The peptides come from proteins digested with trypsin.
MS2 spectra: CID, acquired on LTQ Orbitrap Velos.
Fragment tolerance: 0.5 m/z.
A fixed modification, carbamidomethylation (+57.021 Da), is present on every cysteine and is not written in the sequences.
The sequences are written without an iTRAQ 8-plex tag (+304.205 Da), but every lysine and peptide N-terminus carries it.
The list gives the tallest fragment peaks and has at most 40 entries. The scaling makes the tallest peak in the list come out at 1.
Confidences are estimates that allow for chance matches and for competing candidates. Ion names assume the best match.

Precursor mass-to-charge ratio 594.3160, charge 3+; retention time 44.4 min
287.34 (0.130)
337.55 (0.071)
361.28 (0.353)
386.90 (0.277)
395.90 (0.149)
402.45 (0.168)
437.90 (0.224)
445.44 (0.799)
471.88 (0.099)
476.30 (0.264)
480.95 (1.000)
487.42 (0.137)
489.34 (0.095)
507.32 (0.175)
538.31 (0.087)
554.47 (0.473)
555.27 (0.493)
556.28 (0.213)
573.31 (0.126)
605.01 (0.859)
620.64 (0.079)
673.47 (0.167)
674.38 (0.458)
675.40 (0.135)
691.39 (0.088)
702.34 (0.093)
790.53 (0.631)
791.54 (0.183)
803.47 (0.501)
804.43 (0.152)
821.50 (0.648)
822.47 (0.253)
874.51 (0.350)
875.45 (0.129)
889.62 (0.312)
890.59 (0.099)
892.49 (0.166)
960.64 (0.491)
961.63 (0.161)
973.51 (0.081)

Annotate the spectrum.
361.28 y3; 476.30 y4; 573.31 y5; 674.38 y6; 821.50 y7; 892.49 y8; 507.32 b2; 691.39 b4; 790.53 b5; 889.62 b6; 960.64 b7; 480.95 b7++; 554.47 b8++; 605.01 b9++; 402.45 y7-H2O++; 437.90 y8-H2O++; 973.51 y9-H2O; 487.42 y9-H2O++; 489.34 b2-H2O; 673.47 b4-H2O; 471.88 b7-H2O++; 675.40 y6 isotope; 791.54 b5 isotope; 822.47 y7 isotope; 890.59 b6 isotope; 961.63 b7 isotope

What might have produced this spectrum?
TTPSVVAFTPDGER
Assignment confidence: 99%